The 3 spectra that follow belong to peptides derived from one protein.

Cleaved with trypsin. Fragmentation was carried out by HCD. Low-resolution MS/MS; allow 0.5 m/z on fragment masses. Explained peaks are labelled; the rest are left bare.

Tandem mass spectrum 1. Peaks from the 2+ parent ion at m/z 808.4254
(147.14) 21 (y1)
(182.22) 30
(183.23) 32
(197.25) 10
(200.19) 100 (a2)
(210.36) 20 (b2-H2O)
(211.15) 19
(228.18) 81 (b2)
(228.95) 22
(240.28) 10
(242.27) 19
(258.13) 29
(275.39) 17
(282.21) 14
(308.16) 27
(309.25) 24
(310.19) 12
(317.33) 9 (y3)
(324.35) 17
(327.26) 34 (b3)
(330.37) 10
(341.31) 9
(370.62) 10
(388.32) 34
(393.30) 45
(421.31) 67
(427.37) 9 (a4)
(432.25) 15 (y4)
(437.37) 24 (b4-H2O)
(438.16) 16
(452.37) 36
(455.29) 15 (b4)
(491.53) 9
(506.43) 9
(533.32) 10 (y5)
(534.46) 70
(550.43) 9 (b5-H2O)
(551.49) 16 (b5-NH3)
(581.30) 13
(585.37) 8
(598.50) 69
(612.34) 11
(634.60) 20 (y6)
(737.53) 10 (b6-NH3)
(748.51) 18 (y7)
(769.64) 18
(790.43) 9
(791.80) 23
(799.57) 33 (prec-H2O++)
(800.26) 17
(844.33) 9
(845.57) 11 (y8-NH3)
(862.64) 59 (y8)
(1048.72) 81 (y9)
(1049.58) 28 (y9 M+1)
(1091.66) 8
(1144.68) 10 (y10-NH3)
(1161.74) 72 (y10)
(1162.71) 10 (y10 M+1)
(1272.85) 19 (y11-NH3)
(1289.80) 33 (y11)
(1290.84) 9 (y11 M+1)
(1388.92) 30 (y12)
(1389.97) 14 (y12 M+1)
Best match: QVVQLWNNTTDAVK (confident, 99%)

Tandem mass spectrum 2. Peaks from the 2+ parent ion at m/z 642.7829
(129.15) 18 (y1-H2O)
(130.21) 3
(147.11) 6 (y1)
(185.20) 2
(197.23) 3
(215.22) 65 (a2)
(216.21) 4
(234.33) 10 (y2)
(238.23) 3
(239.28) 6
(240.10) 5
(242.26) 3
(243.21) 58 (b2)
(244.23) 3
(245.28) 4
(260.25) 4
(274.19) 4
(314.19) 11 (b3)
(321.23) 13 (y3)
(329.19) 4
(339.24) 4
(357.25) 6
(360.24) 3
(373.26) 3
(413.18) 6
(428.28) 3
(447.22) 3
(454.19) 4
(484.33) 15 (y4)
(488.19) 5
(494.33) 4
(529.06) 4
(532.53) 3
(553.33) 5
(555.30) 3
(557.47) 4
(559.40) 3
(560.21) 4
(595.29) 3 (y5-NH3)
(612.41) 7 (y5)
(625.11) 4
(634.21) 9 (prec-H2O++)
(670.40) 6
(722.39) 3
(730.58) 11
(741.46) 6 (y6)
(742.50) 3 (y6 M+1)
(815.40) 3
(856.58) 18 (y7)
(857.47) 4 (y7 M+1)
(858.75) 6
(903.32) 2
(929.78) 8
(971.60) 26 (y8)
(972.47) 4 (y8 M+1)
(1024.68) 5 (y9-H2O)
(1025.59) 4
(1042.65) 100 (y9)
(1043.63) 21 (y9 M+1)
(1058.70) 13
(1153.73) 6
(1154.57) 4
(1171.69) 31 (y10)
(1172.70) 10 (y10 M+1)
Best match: IEADDEQYSSK (confident, 99%)

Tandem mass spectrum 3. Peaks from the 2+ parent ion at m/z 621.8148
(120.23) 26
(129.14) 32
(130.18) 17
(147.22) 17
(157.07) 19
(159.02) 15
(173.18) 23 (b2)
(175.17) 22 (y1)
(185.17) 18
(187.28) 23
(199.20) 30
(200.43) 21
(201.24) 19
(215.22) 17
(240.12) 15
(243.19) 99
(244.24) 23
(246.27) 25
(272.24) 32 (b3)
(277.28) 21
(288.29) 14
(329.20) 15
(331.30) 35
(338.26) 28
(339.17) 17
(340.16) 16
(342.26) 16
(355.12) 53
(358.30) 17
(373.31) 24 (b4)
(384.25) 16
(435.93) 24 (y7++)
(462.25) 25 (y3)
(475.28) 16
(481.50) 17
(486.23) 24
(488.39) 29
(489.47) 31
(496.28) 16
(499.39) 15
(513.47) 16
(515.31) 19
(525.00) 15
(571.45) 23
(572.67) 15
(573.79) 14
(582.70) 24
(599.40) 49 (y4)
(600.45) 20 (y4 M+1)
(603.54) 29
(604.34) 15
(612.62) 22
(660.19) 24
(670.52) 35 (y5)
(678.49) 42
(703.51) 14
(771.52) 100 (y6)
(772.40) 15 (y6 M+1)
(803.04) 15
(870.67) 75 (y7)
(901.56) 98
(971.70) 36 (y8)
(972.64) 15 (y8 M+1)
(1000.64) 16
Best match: GDVTVTAHWTR (confident, 99%)

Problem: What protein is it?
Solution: DNA-directed RNA polymerase subunit beta' (rpoC, Q9RVW0).